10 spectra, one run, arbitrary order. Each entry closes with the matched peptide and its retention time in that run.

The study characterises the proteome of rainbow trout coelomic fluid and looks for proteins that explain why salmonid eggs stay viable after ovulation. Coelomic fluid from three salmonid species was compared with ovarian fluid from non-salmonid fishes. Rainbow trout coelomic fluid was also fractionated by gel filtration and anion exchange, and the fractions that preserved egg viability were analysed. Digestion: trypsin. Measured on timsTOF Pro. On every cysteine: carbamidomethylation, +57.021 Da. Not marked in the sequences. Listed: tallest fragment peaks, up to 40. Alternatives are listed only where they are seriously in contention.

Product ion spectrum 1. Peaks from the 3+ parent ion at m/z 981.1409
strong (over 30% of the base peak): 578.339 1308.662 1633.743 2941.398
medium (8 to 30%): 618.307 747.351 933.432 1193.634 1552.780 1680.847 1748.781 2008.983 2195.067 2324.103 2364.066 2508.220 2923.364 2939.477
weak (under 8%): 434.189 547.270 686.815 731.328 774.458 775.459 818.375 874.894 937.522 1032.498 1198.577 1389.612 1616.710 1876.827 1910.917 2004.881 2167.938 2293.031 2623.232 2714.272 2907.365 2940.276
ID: RAPPGVPVYQQDPFQNDVWEALDGDK [0.99]
Ion assignments: 2941.398 is p; 1308.662 is b12; 578.339 is b6; 1633.743 is y14; 2364.066 is y20; 2008.983 is b18; 1193.634 is b11; 2324.103 is b20; 933.432 is y8; 1748.781 is y15; 1680.847 is b15; 2508.220 is b22; 618.307 is y6; 747.351 is y7; 2195.067 is b19; 1552.780 is b14; 434.189 is y4; 731.328 is int PVYQQD; 2623.232 is b23; 1876.827 is y16; 937.522 is b9; 774.458 is b8; 1389.612 is y12; 2714.272 is y24; 2004.881 is y17; 2167.938 is y18; 1616.710 is y14-17; 874.894 is y15^2; 1032.498 is y9; 547.270 is y5
Elution time: 82.7 minutes

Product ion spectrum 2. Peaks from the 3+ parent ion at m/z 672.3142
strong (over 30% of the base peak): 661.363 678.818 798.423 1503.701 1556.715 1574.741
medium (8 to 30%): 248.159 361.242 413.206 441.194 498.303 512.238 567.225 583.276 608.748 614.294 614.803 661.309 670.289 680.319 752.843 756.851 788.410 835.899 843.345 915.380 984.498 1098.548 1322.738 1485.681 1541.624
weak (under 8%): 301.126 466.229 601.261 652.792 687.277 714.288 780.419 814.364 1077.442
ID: [Gln->pyro-Glu]-QTDLAFEENWHYHLTK [0.99]
Ion assignments: 1503.701 is y11; 1574.741 is y12; 678.818 is y10^2; 798.423 is y6; 1556.715 is y12-18; 661.363 is y5; 1098.548 is y8; 512.238 is b5; 441.194 is b4; 361.242 is y3; 614.294 is y9^2; 567.225 is int ENWH; 498.303 is y4; 248.159 is y2; 1485.681 is y11-18; 835.899 is y13-17^2; 984.498 is y7; 780.419 is y6-18; 301.126 is int NW
Elution time: 67.1 minutes

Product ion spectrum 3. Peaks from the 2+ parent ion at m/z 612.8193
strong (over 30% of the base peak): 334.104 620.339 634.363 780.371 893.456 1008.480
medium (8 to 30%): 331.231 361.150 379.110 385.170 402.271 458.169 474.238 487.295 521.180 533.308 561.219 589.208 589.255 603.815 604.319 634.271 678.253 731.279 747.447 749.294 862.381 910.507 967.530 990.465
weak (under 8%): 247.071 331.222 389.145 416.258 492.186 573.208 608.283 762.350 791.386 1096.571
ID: QEGYIFALQR [0.99]
Ion assignments: 634.363 is y5; 967.530 is y8; 747.447 is y6; 487.295 is y4; 910.507 is y7; 604.319 is p-18^2 isotope; 603.815 is p-18^2; 416.258 is y3; 1096.571 is y9
Probably co-isolated: SMDLCSMAALK, 2+, precursor 613.78. Ions: 331.231 is y3; 334.104 is b3; 402.271 is y4; 533.308 is y5; 620.339 is y6; 780.371 is y7; 893.456 is y8; 1008.480 is y9
Elution time: 58.8 minutes

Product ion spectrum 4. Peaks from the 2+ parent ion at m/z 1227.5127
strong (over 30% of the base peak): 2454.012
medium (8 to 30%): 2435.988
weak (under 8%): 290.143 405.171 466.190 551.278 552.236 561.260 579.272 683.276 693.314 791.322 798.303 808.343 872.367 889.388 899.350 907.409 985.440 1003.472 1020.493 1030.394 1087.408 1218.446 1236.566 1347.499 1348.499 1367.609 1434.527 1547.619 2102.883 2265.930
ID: TSYNLNDVLSEMGMTDMFDDR [0.99]
Ion assignments: 2454.012 is p; 1087.408 is y9; 1020.493 is b9; 889.388 is b8-18; 899.350 is y7; 1003.472 is b9-17; 579.272 is b5; 907.409 is b8; 1218.446 is y10; 1434.527 is y12; 2265.930 is y19; 798.303 is y6; 808.343 is b7; 552.236 is y4; 1547.619 is y13; 466.190 is b4; 561.260 is b5-18; 1030.394 is y8; 405.171 is y3; 551.278 is a5; 1367.609 is b12; 1348.499 is y11 isotope; 2102.883 is y18; 791.322 is b7-17; 683.276 is y5; 693.314 is b6; 290.143 is y2; 1236.566 is b11; 1347.499 is y11
Elution time: 96.2 minutes

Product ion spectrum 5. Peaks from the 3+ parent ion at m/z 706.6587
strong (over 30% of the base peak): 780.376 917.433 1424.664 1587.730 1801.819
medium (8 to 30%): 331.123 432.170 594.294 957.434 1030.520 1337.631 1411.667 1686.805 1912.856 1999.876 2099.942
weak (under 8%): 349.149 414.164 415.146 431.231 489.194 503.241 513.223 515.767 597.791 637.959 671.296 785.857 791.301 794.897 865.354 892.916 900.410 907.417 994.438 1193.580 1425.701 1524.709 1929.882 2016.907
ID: TSQDVYSGSYLHWYQQR [0.99]
Ion assignments: 1587.730 is y12; 1424.664 is y11; 780.376 is y5; 1801.819 is y14; 917.433 is y6; 1337.631 is y10; 1686.805 is y13; 594.294 is y4; 432.170 is b4; 1912.856 is y15-17; 1030.520 is y7; 331.123 is int SQD; 1999.876 is y16-17; 1929.882 is y15; 431.231 is y3; 515.767 is y7^2; 414.164 is b4-18; 2016.907 is y16; 1193.580 is y8; 513.223 is b5-18; 785.857 is y12-17^2; 900.410 is y6-17; 415.146 is b4-17
Elution time: 56.9 minutes

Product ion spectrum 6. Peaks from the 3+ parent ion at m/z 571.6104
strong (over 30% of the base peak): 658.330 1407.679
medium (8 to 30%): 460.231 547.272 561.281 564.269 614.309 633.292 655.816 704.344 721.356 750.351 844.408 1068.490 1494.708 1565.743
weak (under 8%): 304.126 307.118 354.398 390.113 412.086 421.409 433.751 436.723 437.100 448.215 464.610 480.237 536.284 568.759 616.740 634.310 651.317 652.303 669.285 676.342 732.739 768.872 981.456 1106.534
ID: FASPELSHWPTPMGR [0.99]
Ion assignments: 658.330 is y6; 1407.679 is y12; 1494.708 is y13; 844.408 is y7; 704.344 is y12^2; 460.231 is y4; 1565.743 is y14; 561.281 is y5; 750.351 is int PELSHW; 655.816 is y11^2; 1068.490 is y9
Elution time: 62.1 minutes

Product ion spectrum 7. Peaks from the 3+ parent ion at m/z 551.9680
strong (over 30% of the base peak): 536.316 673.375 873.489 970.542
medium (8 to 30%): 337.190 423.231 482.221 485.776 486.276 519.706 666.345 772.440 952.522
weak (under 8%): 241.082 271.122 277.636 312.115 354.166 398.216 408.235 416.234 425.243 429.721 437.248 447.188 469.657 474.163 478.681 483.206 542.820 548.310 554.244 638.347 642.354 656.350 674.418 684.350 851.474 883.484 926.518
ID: QLEEAIPTVHLFTR [0.99]
Ion assignments: 970.542 is y8; 673.375 is y5; 536.316 is y4; 873.489 is y7; 772.440 is y6; 666.345 is b6-18; 952.522 is y8-18; 485.776 is y8^2; 423.231 is y3; 337.190 is y5^2; 482.221 is b4-18; 656.350 is y5-17; 398.216 is int HLF; 483.206 is b4-17; 684.350 is b6; 642.354 is y11^2; 354.166 is b3-17; 554.244 is b5-17; 437.248 is y7^2
Elution time: 69.2 minutes

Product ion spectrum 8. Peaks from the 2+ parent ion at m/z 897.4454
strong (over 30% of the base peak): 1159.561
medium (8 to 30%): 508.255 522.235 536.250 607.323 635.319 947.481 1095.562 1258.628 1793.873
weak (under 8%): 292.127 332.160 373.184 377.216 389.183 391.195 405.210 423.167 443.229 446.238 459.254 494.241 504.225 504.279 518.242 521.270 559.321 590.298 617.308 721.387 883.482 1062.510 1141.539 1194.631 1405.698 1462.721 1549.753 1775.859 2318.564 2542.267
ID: MLSGFVPDPESLNM[Oxidation]LK [0.99]
Ion assignments: 1159.561 is y10; 635.319 is b6; 947.481 is y8; 536.250 is b5; 1258.628 is y11; 607.323 is a6; 1095.562 is y10-64; 508.255 is a5; 1793.873 is p; 391.195 is int SGFV; 617.308 is b6-18; 292.127 is int SGF; 1549.753 is y14; 883.482 is y8-64; 1062.510 is y9; 721.387 is y6; 1141.539 is y10-18; 518.242 is b5-18; 521.270 is y4; 405.210 is int LSGF; 389.183 is b4; 1194.631 is y11-64; 332.160 is b3; 1405.698 is y12; 1462.721 is y13
Elution time: 79.4 minutes

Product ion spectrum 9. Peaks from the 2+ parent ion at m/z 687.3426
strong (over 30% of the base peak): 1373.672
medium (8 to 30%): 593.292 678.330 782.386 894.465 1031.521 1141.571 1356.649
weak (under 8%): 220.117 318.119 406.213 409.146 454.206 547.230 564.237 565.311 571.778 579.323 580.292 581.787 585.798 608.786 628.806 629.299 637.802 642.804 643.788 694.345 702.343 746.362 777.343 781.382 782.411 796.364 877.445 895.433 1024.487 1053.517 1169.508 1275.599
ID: VDQHLSDFKER [0.99]
Ion assignments: 1373.672 is p; 894.465 is y7; 1031.521 is y8; 1141.571 is y9-18; 678.330 is p-18^2; 593.292 is b5; 781.382 is y6; 579.323 is y4; 694.345 is y5; 637.802 is y10^2; 571.778 is y9-17^2; 877.445 is y7-17; 777.343 is b7-18; 629.299 is y10-17^2; 580.292 is y9^2; 628.806 is y10-18^2
Elution time: 16.0 minutes

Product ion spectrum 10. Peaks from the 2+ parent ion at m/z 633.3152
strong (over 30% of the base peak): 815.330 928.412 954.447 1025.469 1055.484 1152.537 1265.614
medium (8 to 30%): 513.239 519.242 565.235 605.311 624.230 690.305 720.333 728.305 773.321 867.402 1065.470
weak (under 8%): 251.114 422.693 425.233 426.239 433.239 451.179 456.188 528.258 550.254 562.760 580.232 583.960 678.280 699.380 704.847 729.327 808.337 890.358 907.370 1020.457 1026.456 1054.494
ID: LPTSFDEETVK [0.99]
Ion assignments: 1152.537 is y10; 954.447 is y8; 1055.484 is y9; 1265.614 is p; 605.311 is y5; 720.333 is y6; 519.242 is y9-18^2; 867.402 is y7; 451.179 is int TSFD; 1020.457 is b9; 528.258 is y9^2
Elution time: 42.1 minutes